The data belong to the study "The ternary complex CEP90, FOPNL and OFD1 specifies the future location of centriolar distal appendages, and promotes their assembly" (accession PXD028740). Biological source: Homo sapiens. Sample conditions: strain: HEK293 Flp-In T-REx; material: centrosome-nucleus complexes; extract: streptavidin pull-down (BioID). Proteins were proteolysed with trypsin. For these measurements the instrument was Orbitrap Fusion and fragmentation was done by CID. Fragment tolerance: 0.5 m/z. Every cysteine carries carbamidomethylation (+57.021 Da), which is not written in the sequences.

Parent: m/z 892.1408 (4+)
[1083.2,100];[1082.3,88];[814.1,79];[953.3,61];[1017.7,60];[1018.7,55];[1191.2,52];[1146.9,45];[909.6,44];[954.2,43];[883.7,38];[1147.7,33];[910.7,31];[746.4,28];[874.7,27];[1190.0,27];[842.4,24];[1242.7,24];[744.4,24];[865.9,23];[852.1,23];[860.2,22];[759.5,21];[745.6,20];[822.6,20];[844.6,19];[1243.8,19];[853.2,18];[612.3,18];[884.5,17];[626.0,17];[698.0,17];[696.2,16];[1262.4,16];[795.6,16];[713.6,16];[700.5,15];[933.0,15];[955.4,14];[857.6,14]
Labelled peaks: 852.1 = y(16)++ | 909.6 = y(17)++ | 953.3 = y(18)++ | 1017.7 = y(19)++ | 1082.3 = y(20)++ | 1190.0 = y(22)++ | 1262.4 = y(24)++ | 865.9 = b(17)-H2O++ | 1146.9 = y(21)++ or y(33)+++
Call: QAQTGPEEDSGSSEEESDSEEEAETLAQVKPSGK
Probability: 90%
Runners-up: none
Elemental formula: C142H225N39O68
Calculated mass: 3564.5347 Da
Error: -0.2 ppm
Intensity explained: 31%
From protein: Treacle protein (TCOF1, Q13428)
Residues: 859-892
Species: Homo sapiens
Peptide ends: one end was not made by the enzyme